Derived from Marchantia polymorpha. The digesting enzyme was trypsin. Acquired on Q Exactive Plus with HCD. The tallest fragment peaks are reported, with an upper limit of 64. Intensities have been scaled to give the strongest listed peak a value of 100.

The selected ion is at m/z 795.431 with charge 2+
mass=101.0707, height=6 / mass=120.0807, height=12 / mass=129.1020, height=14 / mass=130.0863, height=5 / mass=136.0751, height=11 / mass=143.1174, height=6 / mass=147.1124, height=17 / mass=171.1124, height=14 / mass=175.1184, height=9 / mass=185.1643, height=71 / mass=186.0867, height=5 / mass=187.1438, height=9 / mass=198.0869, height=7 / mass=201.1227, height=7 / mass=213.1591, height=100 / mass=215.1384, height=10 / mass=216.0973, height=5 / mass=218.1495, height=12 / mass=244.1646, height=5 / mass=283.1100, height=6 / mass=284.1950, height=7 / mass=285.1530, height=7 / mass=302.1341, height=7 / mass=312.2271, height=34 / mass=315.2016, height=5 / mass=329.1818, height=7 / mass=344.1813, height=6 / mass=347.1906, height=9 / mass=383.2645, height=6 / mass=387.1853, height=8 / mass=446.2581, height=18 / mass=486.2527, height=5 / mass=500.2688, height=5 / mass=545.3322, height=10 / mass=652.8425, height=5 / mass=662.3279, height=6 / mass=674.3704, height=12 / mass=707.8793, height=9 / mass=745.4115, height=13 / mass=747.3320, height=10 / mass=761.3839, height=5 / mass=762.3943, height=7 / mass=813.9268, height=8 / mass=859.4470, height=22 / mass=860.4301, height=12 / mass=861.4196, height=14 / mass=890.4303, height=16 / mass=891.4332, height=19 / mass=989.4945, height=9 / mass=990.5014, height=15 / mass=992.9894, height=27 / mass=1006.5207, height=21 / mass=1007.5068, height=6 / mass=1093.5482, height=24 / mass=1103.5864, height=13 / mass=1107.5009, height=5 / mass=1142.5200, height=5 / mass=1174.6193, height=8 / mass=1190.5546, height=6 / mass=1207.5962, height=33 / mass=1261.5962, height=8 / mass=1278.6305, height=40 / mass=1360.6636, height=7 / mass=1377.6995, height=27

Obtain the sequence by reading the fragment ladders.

Converting the precursor at m/z 795.431 (2+) to neutral mass gives 1588.847 Da.

Here is the y series, read from the C-terminus and starting from water plus a proton (19.018):
y1 147.1124: +128.0946 = K
y2 218.1495: +71.0371 = A
y3 347.1906: +129.0411 = E
y4 446.2581: +99.0675 = V
y5 545.3322: +99.0741 = V
y6 674.3704: +129.0382 = E
y7 745.4115: +71.0411 = A
y8 859.4470: +114.0355 = N
y9 1006.5207: +147.0737 = F
y10 1093.5482: +87.0275 = S
y11 1207.5962: +114.0480 = N
y12 1278.6305: +71.0343 = A
y13 1377.6995: +99.0690 = V
Step from the last y ion to MH+: 212.16 = maybe L/I + V; order not shown

Beginning at a proton (1.007), read the b ions from the N-terminus:
b2 213.1591: +212.1518 = maybe L/I + V; order not shown
b3 312.2271: +99.0680 = V
b4 383.2645: +71.0374 = A

The steps fix [212.1518]VANSFNAEVVEAK, where a mass stands for residues that they leave open.

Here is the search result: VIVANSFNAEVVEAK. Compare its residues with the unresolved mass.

The gap of 212.1518 is VI, calculated 212.152.
Total: 1588.846 Da calculated, 1588.847 Da from the precursor.

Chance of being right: 0.99
Peak labels: 147.1124 y1, 218.1495 y2, 347.1906 y3, 446.2581 y4, 545.3322 y5, 674.3704 y6, 745.4115 y7, 859.4470 y8, 1006.5207 y9, 1093.5482 y10, 1207.5962 y11, 1278.6305 y12, 1377.6995 y13, 213.1591 b2, 312.2271 b3, 383.2645 b4, 129.1020 y1-H2O, 130.0863 y1-NH3, 201.1227 y2-NH3, 329.1818 y3-H2O, 989.4945 y9-NH3, 1190.5546 y11-NH3, 1261.5962 y12-NH3, 1360.6636 y13-NH3, 185.1643 a2, 143.1174 internal VA-CO, 171.1124 internal VA, 186.0867 internal AN, 284.1950 internal IVA, 285.1530 internal VAN, 120.0807 imm F
Apparently also in the isolation window: VSDLALVESANINSR, charge 2, m/z 794.42; its peaks: 175.1184 y1, 302.1341 b3, 486.2527 b5, 761.3839 y7, 890.4303 y8